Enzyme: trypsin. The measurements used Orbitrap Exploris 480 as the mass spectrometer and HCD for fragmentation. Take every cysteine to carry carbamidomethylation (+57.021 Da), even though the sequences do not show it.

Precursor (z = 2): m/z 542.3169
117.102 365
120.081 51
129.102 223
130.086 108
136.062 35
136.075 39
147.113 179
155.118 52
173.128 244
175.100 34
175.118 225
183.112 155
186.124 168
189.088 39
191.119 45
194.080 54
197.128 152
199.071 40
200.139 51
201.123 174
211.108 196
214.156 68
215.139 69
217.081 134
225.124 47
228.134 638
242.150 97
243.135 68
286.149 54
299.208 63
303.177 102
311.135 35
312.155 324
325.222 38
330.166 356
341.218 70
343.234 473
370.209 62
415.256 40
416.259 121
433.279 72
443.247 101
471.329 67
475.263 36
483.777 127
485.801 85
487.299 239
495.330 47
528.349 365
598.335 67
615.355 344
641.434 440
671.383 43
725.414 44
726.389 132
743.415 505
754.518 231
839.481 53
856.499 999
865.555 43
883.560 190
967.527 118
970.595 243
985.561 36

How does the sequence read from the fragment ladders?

The precursor ion at m/z 542.3169 carries charge 2+, so its neutral mass is 1082.619 Da.

Reading the y ions from the C-terminus, with water plus a proton (19.018) as the start:
y1 175.118: +156.100 = R
y2 303.177: +128.059 = Q
y3 416.259: +113.082 = L/I
y4 487.299: +71.040 = A
y5 615.355: +128.056 = Q
y6 743.415: +128.060 = Q
y7 856.499: +113.084 = L/I
Mass difference, last y ion to MH+: 227.13 = a gap that may be A + R, or L/I + N, or Q + V (this step gives no order)

b ladder, read from the N-terminal end, beginning with a proton (1.007):
b2 228.134: +227.127 = a gap that may be A + R, or L/I + N, or Q + V (this step gives no order)
b3 341.218: +113.084 = L/I

Reading, N- to C-terminus: [227.127]LQQALQR (unresolved stretches are given as masses). L is written for L/I.

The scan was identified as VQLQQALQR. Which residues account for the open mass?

227.127 Da is VQ, whose residues add up to 227.127.
The peptide's calculated mass is 1082.620 Da.

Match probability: 0.99
Fragment annotation: 175.12 [y1+], 200.14 [a2+], 211.11 [b2-NH3+], 228.13 [b2+], 286.15 [y2-NH3+], 303.18 [y2+], 341.22 [b3+], 370.21 [internal QLQ], 416.26 [y3+], 487.30 [y4+], 598.34 [y5-NH3+], 615.36 [y5+], 726.39 [y6-NH3+], 743.42 [y6+], 856.50 [y7+], 967.53 [y8-NH3+]